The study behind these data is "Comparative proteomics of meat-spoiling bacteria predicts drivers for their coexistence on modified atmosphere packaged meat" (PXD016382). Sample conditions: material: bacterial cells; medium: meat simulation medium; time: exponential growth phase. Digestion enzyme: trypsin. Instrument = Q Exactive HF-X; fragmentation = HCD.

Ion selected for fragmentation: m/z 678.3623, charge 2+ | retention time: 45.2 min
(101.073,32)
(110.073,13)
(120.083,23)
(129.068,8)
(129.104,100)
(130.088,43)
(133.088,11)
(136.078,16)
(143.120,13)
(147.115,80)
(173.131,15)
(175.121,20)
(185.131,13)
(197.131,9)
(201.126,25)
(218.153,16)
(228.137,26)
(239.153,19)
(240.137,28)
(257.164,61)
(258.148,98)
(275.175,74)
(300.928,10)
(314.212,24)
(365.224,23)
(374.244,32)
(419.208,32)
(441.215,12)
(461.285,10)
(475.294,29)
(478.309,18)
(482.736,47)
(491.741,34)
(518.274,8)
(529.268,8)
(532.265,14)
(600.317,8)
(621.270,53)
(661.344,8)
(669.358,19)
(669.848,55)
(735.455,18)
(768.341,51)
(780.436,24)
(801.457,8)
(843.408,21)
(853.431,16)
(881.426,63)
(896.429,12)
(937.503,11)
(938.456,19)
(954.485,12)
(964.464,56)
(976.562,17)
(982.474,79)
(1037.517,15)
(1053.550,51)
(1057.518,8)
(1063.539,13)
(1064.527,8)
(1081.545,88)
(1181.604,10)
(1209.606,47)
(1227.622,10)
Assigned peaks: 101.07 (Imm-Q), 120.08 (Imm-F), 129.10 (y1-H2O), 130.09 (y1-NH3), 147.12 (y1), 173.13 (internal-TV-CO), 201.13 (internal-TV), 228.14 (internal-VQ), 257.16 (y2-H2O), 258.15 (y2-NH3), 275.18 (y2), 314.21 (internal-LTV), 374.24 (y3), 419.21 (b3), 441.22 (b7++), 461.29 (internal-FLTV), 475.29 (y4), 482.74 (b8-H2O++), 491.74 (b8++), 621.27 (b5), 669.36 (precursor-H2O++), 669.85 (precursor-NH3++), 735.46 (y6), 768.34 (b6), 853.43 (a7), 881.43 (b7), 937.50 (y8), 954.49 (a8), 964.46 (b8-H2O), 982.47 (b8), 1053.55 (a9), 1063.54 (b9-H2O), 1064.53 (b9-NH3), 1081.55 (b9), 1181.60 (y10-H2O), 1209.61 (b10)
Best hit: RFDSDFLTVQK (99%)
Molecular formula: C61H94N16O19 | Precursor mass error: +16.2 ppm | Explained intensity: 78% | Bonds covered: 7 of 10 | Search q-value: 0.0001 | From protein: Gfo/Idh/MocA family oxidoreductase (RAK27_04120, A0AAW9JN43) | Location: 123-133